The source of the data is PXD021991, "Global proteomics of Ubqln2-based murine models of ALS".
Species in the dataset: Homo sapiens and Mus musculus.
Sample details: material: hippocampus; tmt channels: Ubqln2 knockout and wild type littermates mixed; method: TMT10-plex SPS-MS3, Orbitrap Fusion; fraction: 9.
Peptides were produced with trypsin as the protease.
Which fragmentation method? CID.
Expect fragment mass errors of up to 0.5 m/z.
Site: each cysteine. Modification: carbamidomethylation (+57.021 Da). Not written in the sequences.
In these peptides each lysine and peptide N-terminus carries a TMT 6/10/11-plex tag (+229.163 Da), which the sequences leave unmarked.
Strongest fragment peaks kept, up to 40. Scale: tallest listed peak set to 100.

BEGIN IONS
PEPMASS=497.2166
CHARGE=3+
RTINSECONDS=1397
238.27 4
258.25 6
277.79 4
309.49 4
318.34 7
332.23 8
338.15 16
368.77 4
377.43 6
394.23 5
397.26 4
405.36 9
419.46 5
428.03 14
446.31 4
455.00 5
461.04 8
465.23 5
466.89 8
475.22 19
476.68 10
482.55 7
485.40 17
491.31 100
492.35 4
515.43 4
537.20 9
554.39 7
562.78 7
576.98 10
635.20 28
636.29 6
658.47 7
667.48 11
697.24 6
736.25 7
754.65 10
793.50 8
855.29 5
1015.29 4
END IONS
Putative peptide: FCCGTCHYR - 99%
Calculated monoisotopic mass: 1488.6264 Da
Precursor mass error: +1.1 ppm
Share of listed intensity explained: 56%
Precursor neutral mass: 1488.628 Da
Residues whose order the peaks leave open: F1-C2, G4-T5
Labelled peaks:
  238.27 y3^2+
  338.15 y2
  397.26 y6^2+
  428.03 b5^2+
  475.22 y3
  491.31 prec-H2O^3+
  537.20 b2
  576.98 b7^2+
  635.20 y4
  636.29 y4 isotope
  658.47 b8^2+
  697.24 b3
  855.29 b5
  1015.29 b6